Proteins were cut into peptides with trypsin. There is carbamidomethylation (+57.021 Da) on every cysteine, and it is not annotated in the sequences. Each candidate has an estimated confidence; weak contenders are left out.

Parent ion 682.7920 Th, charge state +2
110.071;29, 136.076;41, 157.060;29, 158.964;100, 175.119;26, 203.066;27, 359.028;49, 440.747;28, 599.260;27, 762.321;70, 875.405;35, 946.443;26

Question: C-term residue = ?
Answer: Arginine [R].

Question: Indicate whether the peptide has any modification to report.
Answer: No, none to report.

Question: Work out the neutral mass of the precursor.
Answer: Neutral mass: 1363.569 Da; formula: (m/z − 1.00728) × 2.

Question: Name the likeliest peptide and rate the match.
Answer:
- SDDTAIYYCTR - 99%

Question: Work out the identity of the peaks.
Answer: {"immonium Y": 136.076, "y(1)": 175.119, "b(2)": 203.066, "y(4)": 599.260, "y(5)": 762.321, "y(6)": 875.405, "y(7)": 946.443}

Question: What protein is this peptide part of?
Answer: Ig-like domain-containing protein (A0ABK0M5Q7), residues 88 to 98.

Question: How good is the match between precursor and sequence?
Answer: m/z (calc) = 682.7930; error = -1.5 ppm.